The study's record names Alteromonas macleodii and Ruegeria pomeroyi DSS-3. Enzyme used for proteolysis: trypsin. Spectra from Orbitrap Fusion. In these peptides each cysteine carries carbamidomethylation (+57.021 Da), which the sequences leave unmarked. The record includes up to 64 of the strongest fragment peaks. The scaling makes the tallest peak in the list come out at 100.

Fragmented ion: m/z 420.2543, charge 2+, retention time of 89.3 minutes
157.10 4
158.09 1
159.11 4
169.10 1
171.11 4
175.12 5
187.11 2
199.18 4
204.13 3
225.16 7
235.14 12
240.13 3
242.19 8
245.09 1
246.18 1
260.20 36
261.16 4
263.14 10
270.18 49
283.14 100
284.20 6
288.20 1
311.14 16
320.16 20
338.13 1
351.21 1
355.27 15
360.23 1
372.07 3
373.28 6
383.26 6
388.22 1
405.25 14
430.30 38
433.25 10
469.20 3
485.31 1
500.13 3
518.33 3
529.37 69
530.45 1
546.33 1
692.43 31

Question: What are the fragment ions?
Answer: 260.20 [y2], 373.28 [y3], 430.30 [y4], 529.37 [y5], 692.43 [y6], 311.14 [b2], 242.19 [y2-H2O], 355.27 [y3-H2O], 283.14 [a2], 157.10 [int VG], 171.11 [int GL], 235.14 [int YV-CO], 263.14 [int YV], 270.18 [int VGL], 284.20 [int GLI], 320.16 [int YVG], 383.26 [int VGLI], 433.25 [int YVGL]

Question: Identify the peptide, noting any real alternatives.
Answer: FYVGLIK
Reliability: 0.99
Lower-ranked matches: none

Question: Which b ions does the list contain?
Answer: b2.

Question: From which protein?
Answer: DUF5655 domain-containing protein (SPO1925, Q5LS46, Ruegeria pomeroyi), residues 206 to 212.

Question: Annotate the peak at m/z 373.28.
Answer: m/z 373.28 = y3; the last 3 residues (LIK), charge 1+.